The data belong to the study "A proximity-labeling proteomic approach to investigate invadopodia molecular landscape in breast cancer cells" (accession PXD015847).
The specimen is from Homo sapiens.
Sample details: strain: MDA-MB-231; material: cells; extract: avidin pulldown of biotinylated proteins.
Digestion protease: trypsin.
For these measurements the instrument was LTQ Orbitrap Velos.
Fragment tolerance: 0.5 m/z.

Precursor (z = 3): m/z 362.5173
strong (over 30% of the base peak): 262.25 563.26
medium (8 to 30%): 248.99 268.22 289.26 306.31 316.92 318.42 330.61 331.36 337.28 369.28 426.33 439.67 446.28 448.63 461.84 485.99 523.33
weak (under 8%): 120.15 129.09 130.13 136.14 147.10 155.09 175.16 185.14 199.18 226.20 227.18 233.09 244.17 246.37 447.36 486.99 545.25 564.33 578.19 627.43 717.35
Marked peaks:
* 175.16 = y1
* 369.28 = y3
* 185.14 = y3²⁺
* 426.33 = y4
* 523.33 = y5
* 262.25 = y5²⁺
* 485.99 = y9²⁺
* 244.17 = b2
* 563.26 = b5
* 330.61 = b6²⁺
* 717.35 = b7
* 226.20 = b2-H2O
* 227.18 = b2-NH3
* 545.25 = b5-H2O
* 120.15 = imm(F)
* 564.33 = b5 M+1
Best hit: DKDGFPGPPR, probability 99%
Mods: none
Chemical formula: C48H72N14O15
Theoretical neutral mass: 1084.5302 Da
Mass error: -0.1 ppm
Explained intensity: 56%
Backbone bonds with an ion: 6 of 9
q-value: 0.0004
Species: Homo sapiens
Observed mass: 1084.530 Da
Residues whose order the peaks leave open: D3-F5